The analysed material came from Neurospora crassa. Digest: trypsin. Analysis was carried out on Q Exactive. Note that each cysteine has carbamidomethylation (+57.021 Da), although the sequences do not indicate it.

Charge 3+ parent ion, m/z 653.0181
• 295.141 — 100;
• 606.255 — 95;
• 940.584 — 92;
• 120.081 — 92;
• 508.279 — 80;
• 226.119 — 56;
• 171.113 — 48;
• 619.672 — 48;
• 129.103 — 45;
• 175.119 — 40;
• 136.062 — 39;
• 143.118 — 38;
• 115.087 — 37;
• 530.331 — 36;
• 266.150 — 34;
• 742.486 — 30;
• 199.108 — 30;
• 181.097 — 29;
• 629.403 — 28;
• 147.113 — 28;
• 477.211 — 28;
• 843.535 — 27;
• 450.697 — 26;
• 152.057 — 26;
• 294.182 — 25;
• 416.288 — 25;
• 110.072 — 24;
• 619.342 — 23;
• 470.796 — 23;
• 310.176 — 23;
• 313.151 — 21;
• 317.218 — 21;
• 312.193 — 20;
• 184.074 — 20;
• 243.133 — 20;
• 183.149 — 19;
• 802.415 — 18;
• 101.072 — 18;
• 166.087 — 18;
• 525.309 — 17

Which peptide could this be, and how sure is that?
PS[+79.9663]VLEPQSVPTLVNVGLK - 99%

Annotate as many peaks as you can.
295.141: internal PQS-H2O, 606.255: b5, 940.584: y9, 508.279: b5-H3PO4, 129.103: y1-H2O, 530.331: y5, 266.150: b3-H3PO4, 742.486: y7, 629.403: y6, 147.113: y1, 477.211: b4, 843.535: y8, 294.182: internal PTL-H2O, 416.288: y4, 470.796: y9^2+, 313.151: internal PQS, 317.218: y3, 312.193: internal PTL, 101.072: imm Q